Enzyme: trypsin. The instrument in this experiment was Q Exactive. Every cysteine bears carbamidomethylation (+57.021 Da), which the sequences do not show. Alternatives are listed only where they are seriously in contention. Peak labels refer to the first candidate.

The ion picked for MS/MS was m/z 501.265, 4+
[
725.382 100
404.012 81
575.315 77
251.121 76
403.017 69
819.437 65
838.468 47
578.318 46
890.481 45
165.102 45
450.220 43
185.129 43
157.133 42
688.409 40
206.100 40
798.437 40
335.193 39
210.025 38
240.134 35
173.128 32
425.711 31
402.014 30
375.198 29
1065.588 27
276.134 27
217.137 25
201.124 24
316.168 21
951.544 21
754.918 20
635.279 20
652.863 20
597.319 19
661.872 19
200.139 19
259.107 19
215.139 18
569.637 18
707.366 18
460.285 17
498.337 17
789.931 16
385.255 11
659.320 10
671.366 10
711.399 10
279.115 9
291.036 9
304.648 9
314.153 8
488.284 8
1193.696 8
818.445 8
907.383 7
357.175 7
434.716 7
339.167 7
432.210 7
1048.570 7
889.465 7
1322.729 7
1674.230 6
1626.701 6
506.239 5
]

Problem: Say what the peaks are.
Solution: 251.121 [a2] | 279.115 [b2] | 335.193 [y3] | 432.210 [y4-H2O] | 450.220 [y4] | 488.284 [NLLF internal] | 575.315 [y15^3+] | 578.318 [y5] | 652.863 [y11-H2O^2+] | 661.872 [y11^2+] | 707.366 [y6-H2O] | 711.399 [y12^2+] | 725.382 [y6] | 754.918 [y13^2+] | 789.931 [y14-NH3^2+] | 798.437 [y14^2+] | 838.468 [y7] | 951.544 [y8] | 1048.570 [y9-NH3] | 1065.588 [y9] | 1193.696 [y10] | 1322.729 [y11]

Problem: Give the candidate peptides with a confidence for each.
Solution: {"MFQSSVEKNLLFKDSTK": "very high, 99%"}

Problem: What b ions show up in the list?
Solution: b2.